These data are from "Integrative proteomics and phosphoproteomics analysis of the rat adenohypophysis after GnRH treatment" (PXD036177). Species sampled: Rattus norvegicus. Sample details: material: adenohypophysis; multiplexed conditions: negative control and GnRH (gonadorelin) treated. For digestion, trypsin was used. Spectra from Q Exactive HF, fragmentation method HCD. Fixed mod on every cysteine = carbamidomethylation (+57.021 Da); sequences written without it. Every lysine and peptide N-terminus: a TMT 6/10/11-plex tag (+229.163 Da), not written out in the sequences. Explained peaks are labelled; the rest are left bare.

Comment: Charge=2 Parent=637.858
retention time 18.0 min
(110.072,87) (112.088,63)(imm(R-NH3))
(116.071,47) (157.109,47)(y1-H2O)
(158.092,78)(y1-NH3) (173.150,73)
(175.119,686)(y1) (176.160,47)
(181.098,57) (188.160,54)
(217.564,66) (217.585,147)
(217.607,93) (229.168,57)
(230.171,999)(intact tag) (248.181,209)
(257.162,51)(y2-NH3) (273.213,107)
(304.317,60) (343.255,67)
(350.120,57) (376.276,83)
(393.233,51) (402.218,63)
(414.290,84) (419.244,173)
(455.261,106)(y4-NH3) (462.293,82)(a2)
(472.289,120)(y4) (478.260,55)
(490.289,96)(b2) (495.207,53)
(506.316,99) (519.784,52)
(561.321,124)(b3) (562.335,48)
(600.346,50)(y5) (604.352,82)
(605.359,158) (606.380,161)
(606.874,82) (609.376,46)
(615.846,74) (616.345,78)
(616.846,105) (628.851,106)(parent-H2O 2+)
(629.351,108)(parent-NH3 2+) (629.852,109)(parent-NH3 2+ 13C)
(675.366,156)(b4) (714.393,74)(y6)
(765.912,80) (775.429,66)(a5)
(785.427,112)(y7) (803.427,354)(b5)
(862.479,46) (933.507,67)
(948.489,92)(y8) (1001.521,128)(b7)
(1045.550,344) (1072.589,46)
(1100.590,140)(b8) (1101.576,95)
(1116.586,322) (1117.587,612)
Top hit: PYANQPTVR
ID confidence: 99%
PTMs: only the fixed ones
Chemical formula: C54[13C]4H92N15[15N]O16
Monoisotopic mass: 1273.6982 Da
Intensity explained: 47%
Backbone bonds with an ion: 7 of 8